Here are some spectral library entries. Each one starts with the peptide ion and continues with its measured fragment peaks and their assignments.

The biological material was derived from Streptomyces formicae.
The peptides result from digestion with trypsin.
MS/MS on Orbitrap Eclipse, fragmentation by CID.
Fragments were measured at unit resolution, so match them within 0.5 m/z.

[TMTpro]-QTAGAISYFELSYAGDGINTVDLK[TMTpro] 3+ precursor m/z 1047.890
• 679.45 <1000> <y_3>
• 993.57 <901> <y_6>
• 1224.07 <804>
• 994.50 <717> <y_6 isotope>
• 1351.69 <708>
• 1347.14 <707>
• 778.49 <692> <y_4>
• 451.25 <635> <y_1>
• 1464.71 <602>
• 1486.79 <579>
• 1336.73 <544>
• 632.36 <514>
• 745.45 <502>
• 904.50 <499>
• 846.56 <467> <b_6>
• 859.85 <458>
• 1692.87 <414>
• 680.43 <390> <y_3 isotope>
• 1346.73 <388>
• 1337.62 <382>
• 903.93 <363> <b_14++>
• 1183.54 <351>
• 847.49 <341>
• 1335.69 <312> <y_10>
• 1075.86 <300>
• 1487.67 <291>
• 1941.02 <287>
• 1117.52 <285>
• 1097.62 <284>
• 1223.51 <284>
• 1174.55 <283>
• 1224.61 <270>
• 1347.61 <268>
• 1184.09 <258>
• 1338.12 <244>
• 787.28 <243>
• 1290.65 <241>
• 777.97 <234> <b_12-H2O++>
• 908.55 <230>
• 1075.43 <229>
• 564.44 <229> <y_2>
• 743.94 <228>
• 995.54 <223>
• 1574.72 <221>
• 1935.88 <221>
• 686.92 <217>
• 1573.80 <217>
• 1116.60 <212>
• 1579.82 <212>
• 1463.75 <205>
• 540.19 <204>
• 1031.26 <202>
• 1347.99 <200>
• 1163.67 <190> <y_8>
• 1183.10 <188>
• 880.59 <187>
• 1407.75 <183>
• 860.28 <182>
• 779.50 <180> <y_4 isotope>
• 1164.81 <177>
• 1338.60 <177>
• 1188.77 <176>
• 879.67 <174> <y_5>
• 1808.93 <174>
• 904.98 <169>
• 1096.60 <168> <b_8>
• 1941.93 <167>
• 976.53 <164> <y_6-NH3>
• 687.34 <163>
• 1940.06 <160>
• 1182.63 <160> <b_20++>
• 1010.32 <156>
• 820.44 <154>
• 933.43 <154> <b_7>
• 859.39 <153> <b_13-H2O++>
• 1279.81 <150>
• 1939.11 <150>
• 404.19 <148>
• 668.91 <147>
• 1243.71 <146> <b_9>
• 979.59 <145>
• 605.38 <144> <b_3>
• 1408.76 <142>
• 975.59 <142> <y_6-H2O>
• 1018.71 <141> <b_17++>
• 1244.64 <139> <b_9 isotope>
• 1318.70 <139> <y_10-NH3>
• 909.55 <139>
• 1019.07 <137>
• 1350.72 <137>
• 1187.67 <136>
• 1066.96 <135>
• 860.64 <134>
• 1124.66 <134>
• 733.45 <133> <b_5>
• 1465.86 <130>
• 687.80 <130>
• 452.22 <129> <y_1 isotope>
• 1252.62 <124>
• 1233.11 <123>
How sure: 99%

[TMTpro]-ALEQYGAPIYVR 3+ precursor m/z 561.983
• 541.22 <1000>
• 519.24 <598> <b_7++>
• 647.37 <554> <y_5>
• 519.81 <466>
• 484.27 <408>
• 775.45 <385> <y_7>
• 455.18 <328>
• 648.36 <323>
• 483.71 <296> <b_6++>
• 544.26 <290>
• 534.35 <282>
• 746.42 <281> <b_4>
• 776.41 <272>
• 518.38 <260>
• 455.70 <239>
• 376.20 <217> <b_1>
• 553.26 <201>
• 447.23 <175>
• 324.18 <163> <y_5++>
• 453.14 <156>
• 747.45 <152> <b_4 isotope>
• 520.36 <144>
• 545.22 <118>
• 490.30 <117>
• 605.04 <114>
• 550.49 <106> <y_4>
• 939.54 <100>
• 324.66 <98>
• 1038.55 <96>
• 553.76 <95>
• 373.65 <94>
• 470.18 <93> <y_8++>
• 392.59 <89>
• 618.40 <88> <b_3>
• 489.32 <85> <b_2>
• 374.19 <85>
• 469.70 <77>
• 938.43 <77> <y_8>
• 434.24 <74>
• 718.39 <71>
• 451.29 <71>
• 527.07 <70>
• 548.40 <68>
• 496.77 <65>
• 551.15 <65>
• 488.84 <63>
• 527.48 <61>
• 491.33 <61>
• 640.28 <61>
• 547.40 <60>
• 533.68 <60>
• 777.66 <57>
• 539.81 <55>
• 475.30 <55>
• 464.35 <54>
• 480.30 <54>
• 309.65 <51>
• 550.12 <50>
• 461.28 <50>
• 1037.51 <48> <b_7>
• 605.42 <47>
• 807.37 <46>
• 404.26 <46>
• 512.70 <45>
• 348.14 <43>
• 649.40 <43>
• 777.15 <40>
• 920.52 <39>
• 921.50 <39>
• 230.17 <39>
• 604.54 <39>
• 706.21 <39>
• 808.32 <37>
• 639.80 <36>
• 664.52 <36>
• 305.23 <33>
• 274.08 <30> <y_2>
• 607.34 <29>
• 230.96 <27>
• 608.33 <26>
• 748.37 <26>
• 393.58 <26>
• 204.00 <26>
• 619.39 <26> <b_3 isotope>
• 729.41 <25>
• 705.79 <25>
• 692.30 <25>
• 393.10 <24>
• 719.40 <24>
• 892.46 <24>
• 763.42 <23>
• 691.32 <23>
• 673.77 <23>
• 317.24 <23>
• 240.12 <22>
• 647.85 <22>
• 359.77 <22>
• 616.19 <21>
• 624.75 <20>
• 909.48 <19> <b_5>
How sure: 99%

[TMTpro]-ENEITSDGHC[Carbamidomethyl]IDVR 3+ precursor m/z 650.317
• 838.88 <1000> <b_12++>
• 838.34 <376>
• 839.45 <360>
• 274.22 <336> <y_2>
• 548.40 <238> <b_2>
• 429.03 <193> <y_7++>
• 632.80 <170>
• 549.37 <144>
• 752.34 <124>
• 632.36 <123>
• 641.66 <94>
• 751.39 <90>
• 633.55 <70>
• 598.23 <68>
• 633.23 <64>
• 668.71 <62>
• 753.34 <61>
• 677.35 <52> <b_3>
• 275.18 <52>
• 829.86 <47>
• 630.81 <46>
• 615.59 <45>
• 790.42 <42> <b_4>
• 615.92 <41>
• 895.35 <40>
• 681.26 <37>
• 550.37 <36>
• 630.28 <36>
• 451.29 <35>
• 680.32 <33>
• 830.42 <32>
• 1093.48 <31> <b_7>
• 619.50 <29>
• 662.36 <29> <y_5>
• 636.23 <27>
• 678.30 <27> <b_3 isotope>
• 583.24 <27>
• 638.90 <26>
• 355.07 <26>
• 341.04 <26>
• 829.41 <25>
• 602.85 <25>
• 580.39 <24> <y_10++>
• 894.83 <23>
• 724.76 <23>
• 1094.54 <22> <b_7 isotope>
• 614.91 <22>
• 1059.47 <21>
• 1160.55 <21>
• 530.06 <20>
• 1058.47 <20> <y_9>
• 446.31 <20>
• 437.77 <18>
• 597.47 <18>
• 1159.60 <17>
• 559.27 <17>
• 536.99 <16>
• 584.90 <16>
• 725.36 <16>
• 857.39 <16>
• 1151.58 <15>
• 593.72 <15>
• 888.34 <15>
• 856.51 <14>
• 891.59 <14>
• 502.34 <14>
• 897.43 <14>
• 564.50 <13>
• 579.34 <13>
• 429.55 <13>
• 781.38 <13>
• 724.25 <13>
• 389.31 <12>
• 481.20 <12>
• 550.90 <12>
• 888.88 <12>
• 584.26 <11>
• 559.82 <11>
• 1143.52 <11>
• 575.90 <11>
• 580.81 <11>
• 894.36 <11>
• 786.41 <11>
• 886.41 <11>
• 823.33 <11>
• 791.67 <10>
• 791.32 <10> <b_4 isotope>
How sure: 99%

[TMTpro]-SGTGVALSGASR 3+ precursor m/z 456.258
• 489.29 <1000> <b_8++>
• 390.18 <736> <y_4>
• 445.72 <692> <b_7++>
• 389.18 <582> <b_6++>
• 477.18 <517> <y_5>
• 353.66 <284> <b_5++>
• 489.80 <279>
• 446.26 <255>
• 590.31 <239> <y_6>
• 389.68 <157>
• 777.46 <151> <b_6>
• 553.33 <148> <b_10++>
• 661.35 <144> <y_7>
• 607.29 <133> <b_4>
• 706.45 <123> <b_5>
• 508.75 <114> <b_9-H2O++>
• 391.14 <99> <y_4 isotope>
• 478.14 <96> <y_5 isotope>
• 444.23 <93>
• 333.18 <93> <y_3>
• 322.16 <92> <y_7-H2O++>
• 480.22 <78>
• 262.10 <76> <y_2>
• 643.32 <66>
• 295.62 <61> <y_6++>
• 475.41 <60>
• 488.79 <59>
• 591.24 <58> <y_6 isotope>
• 331.14 <56> <y_7++>
• 572.32 <56> <y_6-H2O>
• 596.70 <52>
• 420.23 <51>
• 450.26 <48>
• 354.16 <48>
• 541.65 <42>
• 447.35 <42>
• 662.30 <41> <y_7 isotope>
• 435.02 <41>
• 597.31 <39>
• 778.40 <39> <b_6 isotope>
• 553.95 <39>
• 429.84 <39>
• 444.80 <37>
• 480.77 <36>
• 445.31 <34>
• 517.76 <34> <b_9++>
• 436.71 <31>
• 438.15 <31>
• 707.46 <29> <b_5 isotope>
• 608.37 <28> <b_4 isotope>
• 509.26 <27>
• 380.18 <26>
• 322.60 <25>
• 388.54 <23>
• 550.18 <23>
• 286.60 <22>
• 339.56 <20>
• 331.72 <18>
• 380.66 <17>
• 295.14 <17>
• 372.13 <16>
• 175.07 <16>
• 344.70 <14>
• 518.36 <13>
• 330.65 <13>
• 542.28 <13>
• 644.38 <13>
• 605.27 <13>
• 683.92 <13>
• 185.04 <13>
• 296.14 <12>
• 606.24 <12>
• 606.79 <12>
• 605.78 <11>
• 334.02 <11>
• 512.68 <11>
• 573.34 <11> <y_6-H2O isotope>
• 304.09 <10>
• 535.72 <10>
How sure: 99%

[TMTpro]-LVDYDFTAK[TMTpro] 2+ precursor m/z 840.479
• 1048.56 <1000> <y_6>
• 1522.80 <952>
• 1523.74 <850>
• 1524.77 <835>
• 632.39 <828> <b_3>
• 1519.78 <779>
• 910.52 <736> <b_5>
• 770.50 <690> <y_4>
• 1525.78 <637>
• 1163.56 <583> <y_7>
• 1262.61 <496> <y_8>
• 418.31 <409> <b_1>
• 831.46 <400> <precursor-H2O++>
• 1520.75 <361>
• 1521.80 <316>
• 1229.56 <300> <b_8>
• 451.30 <277> <y_1>
• 1450.69 <254>
• 1260.65 <231>
• 885.52 <226> <y_5>
• 1057.55 <224> <b_6>
• 517.26 <218> <b_2>
• 623.39 <212> <y_3>
• 1518.74 <212>
• 1211.63 <174> <b_8-H2O>
• 522.30 <166> <y_2>
• 1158.52 <164> <b_7>
• 999.49 <151>
• 832.00 <135>
• 390.25 <130> <a_1>
• 1375.69 <129>
• 1000.43 <123>
• 1448.74 <119>
• 1263.60 <116> <y_8 isotope>
• 962.38 <115>
• 1049.48 <114> <y_6 isotope>
• 1164.61 <112> <y_7 isotope>
• 718.37 <110>
• 605.33 <106> <y_3-H2O>
• 795.42 <94> <b_4>
• 1146.59 <93> <y_7-NH3>
• 709.46 <91>
• 817.44 <91>
• 822.40 <81>
• 719.29 <81>
• 1259.60 <78>
• 420.19 <77>
• 1526.73 <75>
• 818.38 <74>
• 911.40 <72> <b_5 isotope>
• 760.35 <71>
• 1278.64 <69>
• 948.42 <65>
• 771.53 <63>
• 731.33 <62>
• 1504.77 <61>
• 1506.79 <59>
• 1140.44 <59>
• 949.35 <57>
• 1505.70 <57>
• 732.44 <55>
• 961.43 <54>
• 1501.73 <54>
• 1075.49 <53>
• 1247.68 <53>
• 1507.75 <51>
• 1447.70 <50>
• 711.27 <49>
• 710.85 <48>
• 566.29 <47>
• 1349.64 <47>
• 1550.86 <46>
• 805.37 <45>
• 760.77 <45>
• 711.81 <44>
• 468.08 <43>
• 523.11 <43> <y_2 isotope>
• 818.83 <42>
• 1140.83 <38>
• 1062.53 <37>
• 752.48 <36> <y_4-H2O>
• 633.41 <36>
• 1074.45 <36>
• 632.94 <35>
• 1030.52 <35> <y_6-H2O>
• 1451.97 <35>
• 1145.49 <34> <y_7-H2O>
• 771.15 <34>
• 819.54 <34>
• 1548.85 <34>
• 725.95 <34>
• 1230.77 <33>
• 796.49 <33> <b_4 isotope>
• 769.48 <32>
• 1420.64 <31>
• 1159.61 <31> <b_7 isotope>
• 823.41 <31>
• 675.18 <30>
• 1376.71 <30>
• 465.86 <29>
How sure: 99%